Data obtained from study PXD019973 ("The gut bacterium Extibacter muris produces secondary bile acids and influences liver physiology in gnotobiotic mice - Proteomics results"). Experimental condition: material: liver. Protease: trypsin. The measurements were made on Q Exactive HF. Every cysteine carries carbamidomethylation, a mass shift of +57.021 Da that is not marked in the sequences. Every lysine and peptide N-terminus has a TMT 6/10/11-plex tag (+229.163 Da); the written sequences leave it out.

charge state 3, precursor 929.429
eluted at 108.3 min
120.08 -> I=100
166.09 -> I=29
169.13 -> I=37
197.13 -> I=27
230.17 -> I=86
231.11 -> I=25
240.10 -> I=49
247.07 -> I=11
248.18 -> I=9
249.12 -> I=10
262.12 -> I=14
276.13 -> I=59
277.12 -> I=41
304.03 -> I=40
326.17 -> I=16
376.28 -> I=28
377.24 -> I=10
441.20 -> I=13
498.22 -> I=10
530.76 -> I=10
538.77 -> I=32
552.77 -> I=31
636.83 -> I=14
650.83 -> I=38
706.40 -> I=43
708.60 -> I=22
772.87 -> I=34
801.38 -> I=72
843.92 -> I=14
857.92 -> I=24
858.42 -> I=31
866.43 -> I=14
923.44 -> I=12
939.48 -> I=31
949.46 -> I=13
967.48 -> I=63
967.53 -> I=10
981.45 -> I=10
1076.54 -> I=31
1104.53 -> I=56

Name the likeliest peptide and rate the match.
FTLDCTHPVEDGIMDAANFEQF [99%]

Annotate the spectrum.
[(120.08, "Imm-F"), (166.09, "y1"), (169.13, "int(PV-28)"), (197.13, "int(PV)"), (230.17, "tag ion"), (247.07, "int(MD)"), (262.12, "int(NF)"), (276.13, "y2-18"), (277.12, "y2-17"), (326.17, "int(PVE)"), (377.24, "b1"), (441.20, "int(PVED)"), (498.22, "int(PVEDG)"), (552.77, "b7(2+)"), (650.83, "b9(2+)"), (706.40, "b4"), (772.87, "b11(2+)"), (801.38, "b12(2+)"), (857.92, "b13(2+)"), (858.42, "b13(2+) M+1"), (866.43, "b5"), (923.44, "b14(2+)"), (939.48, "a6"), (949.46, "b6-18"), (967.48, "b6"), (1076.54, "a7"), (1104.53, "b7")]

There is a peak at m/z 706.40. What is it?
That peak, m/z 706.40, is b4: the first 4 residues (FTLD), charge 1+.

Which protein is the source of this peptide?
Large ribosomal subunit protein eL22 (Rpl22, P67984), residues 21 to 42.

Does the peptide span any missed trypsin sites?
None.